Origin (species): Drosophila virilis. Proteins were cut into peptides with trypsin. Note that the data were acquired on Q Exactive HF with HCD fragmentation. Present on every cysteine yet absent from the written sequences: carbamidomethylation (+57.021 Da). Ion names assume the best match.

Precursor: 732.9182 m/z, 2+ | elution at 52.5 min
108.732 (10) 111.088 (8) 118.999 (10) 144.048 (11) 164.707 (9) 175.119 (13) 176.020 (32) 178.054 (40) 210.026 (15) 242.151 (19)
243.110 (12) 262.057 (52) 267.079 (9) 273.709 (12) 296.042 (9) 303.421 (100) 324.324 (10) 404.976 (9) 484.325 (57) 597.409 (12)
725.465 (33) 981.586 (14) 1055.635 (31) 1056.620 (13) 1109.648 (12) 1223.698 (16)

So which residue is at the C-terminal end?
Arginine, i.e. R.

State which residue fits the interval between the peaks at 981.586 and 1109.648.
A difference of 128.062 is observed; it matches glutamine (Q), residue mass 128.059.

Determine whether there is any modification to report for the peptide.
No, none to report.

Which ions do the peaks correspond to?
- 175.119: y1
- 484.325: y4
- 597.409: y5
- 725.465: y6
- 981.586: y8
- 1109.648: y9
- 1223.698: y10
- 242.151: b2

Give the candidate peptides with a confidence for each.
LQNQQQQLPLVR - very high, 99%